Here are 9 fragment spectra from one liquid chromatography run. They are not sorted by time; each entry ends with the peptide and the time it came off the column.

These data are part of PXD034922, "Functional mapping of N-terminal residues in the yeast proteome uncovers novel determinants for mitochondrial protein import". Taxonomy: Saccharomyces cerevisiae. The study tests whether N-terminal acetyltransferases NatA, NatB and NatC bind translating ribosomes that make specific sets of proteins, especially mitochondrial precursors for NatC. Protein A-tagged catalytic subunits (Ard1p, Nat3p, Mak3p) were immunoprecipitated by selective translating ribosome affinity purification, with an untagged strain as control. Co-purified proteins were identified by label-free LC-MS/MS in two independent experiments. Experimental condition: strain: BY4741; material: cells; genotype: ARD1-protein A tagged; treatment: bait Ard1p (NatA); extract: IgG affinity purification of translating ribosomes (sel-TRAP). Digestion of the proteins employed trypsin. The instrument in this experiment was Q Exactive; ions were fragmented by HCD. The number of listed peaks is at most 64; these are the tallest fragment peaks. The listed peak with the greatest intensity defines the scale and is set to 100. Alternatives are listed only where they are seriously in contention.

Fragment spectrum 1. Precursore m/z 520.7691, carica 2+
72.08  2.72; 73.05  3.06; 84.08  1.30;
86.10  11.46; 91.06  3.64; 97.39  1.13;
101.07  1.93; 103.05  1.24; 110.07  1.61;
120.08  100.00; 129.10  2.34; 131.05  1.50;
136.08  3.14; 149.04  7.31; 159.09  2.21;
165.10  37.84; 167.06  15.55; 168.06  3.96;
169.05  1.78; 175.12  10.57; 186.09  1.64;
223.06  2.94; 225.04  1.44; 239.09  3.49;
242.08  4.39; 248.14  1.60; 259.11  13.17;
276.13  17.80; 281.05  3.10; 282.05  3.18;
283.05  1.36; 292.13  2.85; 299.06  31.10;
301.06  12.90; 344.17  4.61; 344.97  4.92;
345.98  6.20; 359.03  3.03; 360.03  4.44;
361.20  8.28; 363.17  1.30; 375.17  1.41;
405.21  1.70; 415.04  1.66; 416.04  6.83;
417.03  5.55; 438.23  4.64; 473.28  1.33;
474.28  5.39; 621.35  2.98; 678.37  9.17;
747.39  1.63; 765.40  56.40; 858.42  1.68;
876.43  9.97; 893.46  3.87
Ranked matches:
1. FQSGFIWR: 99%
Annotation: 86.10 [Imm-L/I], 101.07 [Imm-Q], 120.08 [Imm-F], 159.09 [Imm-W], 175.12 [y_1], 248.14 [a_2], 259.11 [b_2-NH3], 276.13 [b_2], 292.13 [int. SGF], 344.17 [y_2-NH3], 361.20 [y_2], 363.17 [b_3], 405.21 [int. SGFI], 438.23 [y_7-H2O++], 474.28 [y_3], 621.35 [y_4], 678.37 [y_5], 747.39 [y_6-H2O], 765.40 [y_6], 876.43 [y_7-NH3], 893.46 [y_7]
Eluted at 51.9 min

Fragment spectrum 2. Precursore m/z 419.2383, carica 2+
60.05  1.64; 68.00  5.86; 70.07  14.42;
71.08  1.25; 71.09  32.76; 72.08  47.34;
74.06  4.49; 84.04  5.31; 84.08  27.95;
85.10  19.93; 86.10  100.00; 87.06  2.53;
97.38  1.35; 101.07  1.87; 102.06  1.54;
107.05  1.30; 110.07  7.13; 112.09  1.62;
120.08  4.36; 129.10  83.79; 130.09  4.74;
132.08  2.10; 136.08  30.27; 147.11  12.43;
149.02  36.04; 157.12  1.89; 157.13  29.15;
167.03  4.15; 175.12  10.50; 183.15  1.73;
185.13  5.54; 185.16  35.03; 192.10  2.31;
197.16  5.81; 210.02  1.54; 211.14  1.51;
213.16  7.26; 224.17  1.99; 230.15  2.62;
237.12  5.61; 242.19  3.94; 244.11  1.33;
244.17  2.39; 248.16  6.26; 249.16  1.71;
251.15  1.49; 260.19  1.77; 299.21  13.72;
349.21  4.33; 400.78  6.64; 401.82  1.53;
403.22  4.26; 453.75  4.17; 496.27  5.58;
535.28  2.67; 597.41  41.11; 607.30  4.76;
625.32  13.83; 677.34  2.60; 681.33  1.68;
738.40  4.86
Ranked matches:
1. VIEFTTK: 99%
Annotation: 72.08 [Imm-V], 74.06 [Imm-T], 84.04 [Imm-E-H2O], 84.08 [Imm-K-NH3], 86.10 [Imm-L/I], 102.06 [Imm-E], 120.08 [Imm-F], 129.10 [y_1-H2O], 130.09 [y_1-NH3], 147.11 [y_1], 185.16 [a_2], 213.16 [b_2], 230.15 [y_2-H2O], 248.16 [y_2], 349.21 [y_3], 496.27 [y_4], 607.30 [y_5-H2O], 625.32 [y_5], 738.40 [y_6]
Eluted at 28.9 min

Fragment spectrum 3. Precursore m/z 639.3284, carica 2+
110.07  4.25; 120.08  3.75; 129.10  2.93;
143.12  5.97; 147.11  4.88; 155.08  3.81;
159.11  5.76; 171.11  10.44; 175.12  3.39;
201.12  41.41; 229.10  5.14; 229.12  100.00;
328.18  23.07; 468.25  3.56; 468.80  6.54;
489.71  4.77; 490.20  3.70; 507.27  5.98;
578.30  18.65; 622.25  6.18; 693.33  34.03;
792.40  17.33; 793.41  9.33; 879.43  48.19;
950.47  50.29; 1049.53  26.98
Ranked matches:
1. VEVASVDAFQGR: 99%
Annotation: 120.08 [Imm-F], 143.12 [int. VA-CO], 171.11 [int. VA], 175.12 [y_1], 201.12 [a_2], 229.12 [b_2], 328.18 [b_3], 468.25 [b_5-H2O], 507.27 [y_4], 578.30 [y_5], 693.33 [y_6], 792.40 [y_7], 879.43 [y_8], 950.47 [y_9], 1049.53 [y_10]
Eluted at 41.6 min

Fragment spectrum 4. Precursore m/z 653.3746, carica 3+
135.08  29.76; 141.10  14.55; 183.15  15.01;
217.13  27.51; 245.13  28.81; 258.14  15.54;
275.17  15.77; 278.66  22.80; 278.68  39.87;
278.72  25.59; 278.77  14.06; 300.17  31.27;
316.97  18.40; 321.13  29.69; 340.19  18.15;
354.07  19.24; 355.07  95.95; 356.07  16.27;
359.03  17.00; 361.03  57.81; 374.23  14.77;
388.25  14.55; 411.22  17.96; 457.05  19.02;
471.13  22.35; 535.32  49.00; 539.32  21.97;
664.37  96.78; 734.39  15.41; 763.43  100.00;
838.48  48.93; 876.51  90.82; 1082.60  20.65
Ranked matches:
1. LWKPIEAPFLVEFLQK: 99%
Annotation: 217.13 [int. PF-CO], 245.13 [int. PF], 258.14 [y_2-NH3], 275.17 [y_2], 300.17 [b_2], 340.19 [int. PIE], 388.25 [y_3], 411.22 [int. PIEA], 535.32 [y_4], 664.37 [y_5], 763.43 [y_6], 838.48 [b_7], 876.51 [y_7], 1082.60 [b_9]
Eluted at 76.1 min

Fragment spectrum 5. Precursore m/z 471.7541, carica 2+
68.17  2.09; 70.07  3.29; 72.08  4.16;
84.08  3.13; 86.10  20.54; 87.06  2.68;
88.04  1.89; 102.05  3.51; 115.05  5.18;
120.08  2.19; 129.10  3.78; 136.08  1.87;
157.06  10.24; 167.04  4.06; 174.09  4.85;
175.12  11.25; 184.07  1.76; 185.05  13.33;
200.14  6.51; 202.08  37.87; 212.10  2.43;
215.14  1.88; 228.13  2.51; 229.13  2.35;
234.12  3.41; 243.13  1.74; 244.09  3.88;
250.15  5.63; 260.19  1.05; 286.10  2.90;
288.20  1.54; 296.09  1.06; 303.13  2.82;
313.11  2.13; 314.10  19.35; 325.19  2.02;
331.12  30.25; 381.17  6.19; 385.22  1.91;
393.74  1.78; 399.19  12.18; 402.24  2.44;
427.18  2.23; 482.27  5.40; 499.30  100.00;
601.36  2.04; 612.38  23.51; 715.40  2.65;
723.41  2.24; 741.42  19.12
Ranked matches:
1. SNELPNLR: 99%
Annotation: 70.07 [Imm-P], 86.10 [Imm-L/I], 87.06 [Imm-N], 102.05 [Imm-E], 174.09 [a_2], 175.12 [y_1], 184.07 [b_2-H2O], 185.05 [b_2-NH3], 200.14 [int. NL-CO], 202.08 [b_2], 212.10 [int. PN], 215.14 [int. EL-CO], 228.13 [int. NL], 243.13 [int. EL], 244.09 [int. NE], 250.15 [y_4++], 288.20 [y_2], 303.13 [a_3], 313.11 [b_3-H2O], 314.10 [b_3-NH3], 325.19 [int. LPN], 331.12 [b_3], 385.22 [y_3-NH3], 402.24 [y_3], 427.18 [b_4-NH3], 482.27 [y_4-NH3], 499.30 [y_4], 612.38 [y_5], 723.41 [y_6-H2O], 741.42 [y_6]
Eluted at 30.6 min

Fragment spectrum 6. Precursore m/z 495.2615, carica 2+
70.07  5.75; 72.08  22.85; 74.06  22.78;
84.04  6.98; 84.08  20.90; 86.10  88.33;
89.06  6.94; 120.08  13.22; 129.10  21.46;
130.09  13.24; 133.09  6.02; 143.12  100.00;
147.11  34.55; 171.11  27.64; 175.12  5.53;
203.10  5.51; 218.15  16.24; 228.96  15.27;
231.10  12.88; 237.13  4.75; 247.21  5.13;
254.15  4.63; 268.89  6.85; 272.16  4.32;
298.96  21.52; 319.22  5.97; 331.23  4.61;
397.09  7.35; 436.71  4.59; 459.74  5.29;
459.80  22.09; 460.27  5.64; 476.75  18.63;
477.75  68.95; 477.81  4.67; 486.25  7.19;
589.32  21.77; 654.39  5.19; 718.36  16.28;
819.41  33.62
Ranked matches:
1. GLTEEEIAK: 99%
Annotation: 74.06 [Imm-T], 84.04 [Imm-E-H2O], 84.08 [Imm-K-NH3], 86.10 [Imm-L/I], 129.10 [y_1-H2O], 130.09 [y_1-NH3], 143.12 [a_2], 147.11 [y_1], 171.11 [b_2], 203.10 [int. TE-CO], 218.15 [y_2], 231.10 [int. TE], 254.15 [b_3-H2O], 272.16 [b_3], 331.23 [y_3], 460.27 [y_4], 486.25 [precursor-H2O++], 589.32 [y_5], 718.36 [y_6], 819.41 [y_7]
Eluted at 25.3 min

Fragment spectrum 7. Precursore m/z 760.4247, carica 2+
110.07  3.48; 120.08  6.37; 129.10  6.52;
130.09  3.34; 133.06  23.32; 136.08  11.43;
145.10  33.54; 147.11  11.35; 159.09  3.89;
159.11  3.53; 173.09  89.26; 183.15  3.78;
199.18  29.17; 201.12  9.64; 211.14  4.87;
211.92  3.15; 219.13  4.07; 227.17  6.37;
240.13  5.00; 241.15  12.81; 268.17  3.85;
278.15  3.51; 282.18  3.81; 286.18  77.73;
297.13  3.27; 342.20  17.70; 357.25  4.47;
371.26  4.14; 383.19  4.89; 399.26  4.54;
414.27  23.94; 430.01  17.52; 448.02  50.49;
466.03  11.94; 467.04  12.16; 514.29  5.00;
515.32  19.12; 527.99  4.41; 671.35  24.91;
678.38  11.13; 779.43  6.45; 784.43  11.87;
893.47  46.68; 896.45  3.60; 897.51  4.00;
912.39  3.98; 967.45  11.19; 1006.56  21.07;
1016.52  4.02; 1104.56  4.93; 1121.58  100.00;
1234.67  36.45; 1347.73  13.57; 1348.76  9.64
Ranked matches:
1. TALIDINTYTGPLK: 99%
Annotation: 129.10 [y_1-H2O], 130.09 [y_1-NH3], 136.08 [Imm-Y], 145.10 [a_2], 147.11 [y_1], 173.09 [b_2], 183.15 [int. PL-CO], 199.18 [int. LI-CO], 211.14 [int. PL], 227.17 [int. LI], 268.17 [b_3-H2O], 286.18 [b_3], 342.20 [int. LID], 357.25 [y_3], 371.26 [a_4], 399.26 [b_4], 414.27 [y_4], 514.29 [b_5], 515.32 [y_5], 678.38 [y_6], 779.43 [y_7], 893.47 [y_8], 1006.56 [y_9], 1104.56 [y_10-NH3], 1121.58 [y_10], 1234.67 [y_11], 1347.73 [y_12]
Eluted at 59.9 min

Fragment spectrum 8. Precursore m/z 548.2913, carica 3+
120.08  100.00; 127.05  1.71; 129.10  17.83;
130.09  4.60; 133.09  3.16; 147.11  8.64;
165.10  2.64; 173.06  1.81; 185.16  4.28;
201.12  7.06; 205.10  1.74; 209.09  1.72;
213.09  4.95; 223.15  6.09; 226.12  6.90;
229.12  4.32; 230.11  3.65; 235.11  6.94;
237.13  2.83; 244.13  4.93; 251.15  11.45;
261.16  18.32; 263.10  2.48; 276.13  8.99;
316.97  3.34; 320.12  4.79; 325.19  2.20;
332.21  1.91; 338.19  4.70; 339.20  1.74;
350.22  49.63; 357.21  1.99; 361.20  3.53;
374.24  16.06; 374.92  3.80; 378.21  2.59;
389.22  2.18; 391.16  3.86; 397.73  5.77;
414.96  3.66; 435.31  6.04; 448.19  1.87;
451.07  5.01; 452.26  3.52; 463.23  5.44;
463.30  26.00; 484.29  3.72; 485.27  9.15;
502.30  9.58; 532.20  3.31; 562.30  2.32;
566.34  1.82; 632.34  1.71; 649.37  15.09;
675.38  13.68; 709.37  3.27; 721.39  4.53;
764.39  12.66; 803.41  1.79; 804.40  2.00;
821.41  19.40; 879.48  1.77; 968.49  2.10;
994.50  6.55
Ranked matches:
1. LVHIPDFGDFQLNK: 99%
Annotation: 120.08 [Imm-F], 129.10 [y_1-H2O], 130.09 [y_1-NH3], 147.11 [y_1], 173.06 [int. GD], 185.16 [a_2], 205.10 [int. FG], 213.09 [int. PD], 223.15 [int. HI-CO], 235.11 [int. DF-CO], 237.13 [int. VH], 244.13 [y_2-NH3], 251.15 [int. HI], 261.16 [y_2], 263.10 [int. DF], 276.13 [int. FQ], 320.12 [int. DFG], 325.19 [y_5++], 332.21 [b_3-H2O], 338.19 [b_6++], 350.22 [b_3], 357.21 [y_3-NH3], 374.24 [y_3], 389.22 [int. FQL], 391.16 [int. DFQ], 435.31 [a_4], 448.19 [int. GDFQ], 463.23 [int. HIPD], 463.30 [b_4], 484.29 [y_4-H2O], 485.27 [y_4-NH3], 502.30 [y_4], 532.20 [int. PDFGD], 632.34 [y_5-NH3], 649.37 [y_5], 675.38 [b_6], 764.39 [y_6], 821.41 [y_7], 968.49 [y_8], 994.50 [b_9]
Eluted at 61.7 min

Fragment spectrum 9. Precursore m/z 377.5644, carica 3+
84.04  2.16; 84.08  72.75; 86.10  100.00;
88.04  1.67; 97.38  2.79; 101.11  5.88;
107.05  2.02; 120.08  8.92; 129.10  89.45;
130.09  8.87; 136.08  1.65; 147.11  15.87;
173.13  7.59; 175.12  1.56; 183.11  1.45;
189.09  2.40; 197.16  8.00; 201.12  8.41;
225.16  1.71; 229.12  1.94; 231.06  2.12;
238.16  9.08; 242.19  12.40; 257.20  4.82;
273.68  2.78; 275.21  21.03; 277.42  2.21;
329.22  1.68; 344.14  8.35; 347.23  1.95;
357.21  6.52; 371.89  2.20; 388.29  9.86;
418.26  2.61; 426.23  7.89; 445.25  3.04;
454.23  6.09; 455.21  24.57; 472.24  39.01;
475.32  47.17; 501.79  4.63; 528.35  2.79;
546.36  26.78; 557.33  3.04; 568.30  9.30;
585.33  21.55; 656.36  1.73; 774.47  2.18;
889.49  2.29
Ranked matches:
1. KLDDLASLKK: 99%
Annotation: 84.08 [Imm-K-NH3], 86.10 [Imm-L/I], 88.04 [Imm-D], 101.11 [a_1], 129.10 [y_1-H2O], 130.09 [y_1-NH3], 147.11 [y_1], 173.13 [int. SL-CO], 183.11 [int. SL-H2O], 201.12 [int. SL], 225.16 [b_2-NH3], 229.12 [int. LD], 231.06 [int. DD], 238.16 [y_4++], 242.19 [b_2], 257.20 [y_2-H2O], 273.68 [y_5++], 275.21 [y_2], 329.22 [a_3], 344.14 [int. LDD], 357.21 [b_3], 371.89 [precursor-NH3+++], 388.29 [y_3], 445.25 [y_8++], 454.23 [b_4-H2O], 455.21 [b_4-NH3], 472.24 [b_4], 475.32 [y_4], 501.79 [y_9++], 528.35 [y_5-H2O], 546.36 [y_5], 557.33 [a_5], 568.30 [b_5-NH3], 585.33 [b_5], 656.36 [b_6], 774.47 [y_7], 889.49 [y_8]
Eluted at 23.9 min